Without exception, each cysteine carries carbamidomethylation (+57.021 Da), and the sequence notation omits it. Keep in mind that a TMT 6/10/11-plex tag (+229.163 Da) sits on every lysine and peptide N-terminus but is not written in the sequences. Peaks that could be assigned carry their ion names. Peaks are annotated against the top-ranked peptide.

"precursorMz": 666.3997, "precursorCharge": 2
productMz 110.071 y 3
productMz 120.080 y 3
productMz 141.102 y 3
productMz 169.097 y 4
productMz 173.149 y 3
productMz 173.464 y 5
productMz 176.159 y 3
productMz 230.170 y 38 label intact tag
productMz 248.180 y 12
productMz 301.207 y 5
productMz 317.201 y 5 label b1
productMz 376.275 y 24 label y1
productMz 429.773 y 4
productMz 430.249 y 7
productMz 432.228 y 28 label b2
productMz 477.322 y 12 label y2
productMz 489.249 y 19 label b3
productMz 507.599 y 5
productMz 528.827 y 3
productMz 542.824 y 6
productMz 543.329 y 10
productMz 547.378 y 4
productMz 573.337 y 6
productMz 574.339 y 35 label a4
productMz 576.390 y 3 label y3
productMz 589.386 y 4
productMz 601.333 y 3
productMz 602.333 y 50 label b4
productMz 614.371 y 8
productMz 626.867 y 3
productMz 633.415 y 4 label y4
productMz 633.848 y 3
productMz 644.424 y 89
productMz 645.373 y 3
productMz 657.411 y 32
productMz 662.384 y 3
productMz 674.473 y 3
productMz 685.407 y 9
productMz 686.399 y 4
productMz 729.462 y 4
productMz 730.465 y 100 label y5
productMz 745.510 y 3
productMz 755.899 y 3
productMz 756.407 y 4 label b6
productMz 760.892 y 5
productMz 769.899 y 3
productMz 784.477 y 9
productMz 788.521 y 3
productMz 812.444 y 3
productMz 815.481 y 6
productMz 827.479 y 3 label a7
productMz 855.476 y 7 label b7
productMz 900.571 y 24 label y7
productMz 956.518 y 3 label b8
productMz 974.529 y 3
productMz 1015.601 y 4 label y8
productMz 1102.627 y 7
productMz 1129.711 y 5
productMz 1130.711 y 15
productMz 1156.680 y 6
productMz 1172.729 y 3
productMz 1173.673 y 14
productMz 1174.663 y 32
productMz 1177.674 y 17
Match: SN(deam)GIPGVTK [99%]
Formula: C53[13C]8H104N12[15N]2O18
Calculated monoisotopic mass: 1330.7862 Da
Backbone bonds with an ion: 8 of 8
From protein: Mannose-1-phosphate guanyltransferase (CTHT_0063970, G0SEJ5)
Location: 11-19
Observed mass: 1330.785 Da

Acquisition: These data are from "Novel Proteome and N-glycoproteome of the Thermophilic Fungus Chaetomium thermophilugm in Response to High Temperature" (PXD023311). Sample organism: Thermochaetoides thermophila. Experimental condition: strain: CGMCC 3.17990; material: mycelium; medium: CCM medium; time: 3 days growth; temperature: 30, 50 and 55 °C mixed in one TMT set; fraction: 5. The proteins were cleaved with trypsin. Peptides were fragmented with HCD and the spectra were recorded on Q Exactive Plus.